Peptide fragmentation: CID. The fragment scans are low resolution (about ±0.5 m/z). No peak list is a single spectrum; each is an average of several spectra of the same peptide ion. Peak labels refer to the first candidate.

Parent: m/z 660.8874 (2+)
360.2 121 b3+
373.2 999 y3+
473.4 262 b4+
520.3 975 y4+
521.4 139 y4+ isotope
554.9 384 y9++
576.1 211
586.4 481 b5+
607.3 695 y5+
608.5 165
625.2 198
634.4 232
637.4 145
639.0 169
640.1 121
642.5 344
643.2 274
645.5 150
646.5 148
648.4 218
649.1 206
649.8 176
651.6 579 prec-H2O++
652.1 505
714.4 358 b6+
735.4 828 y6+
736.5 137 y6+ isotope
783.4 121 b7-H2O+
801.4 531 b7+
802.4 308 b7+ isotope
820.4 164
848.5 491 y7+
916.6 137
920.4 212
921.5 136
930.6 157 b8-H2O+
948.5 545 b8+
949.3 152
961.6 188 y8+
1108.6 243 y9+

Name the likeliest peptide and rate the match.
VLFLIQSFPTR
Match confidence: high, 99%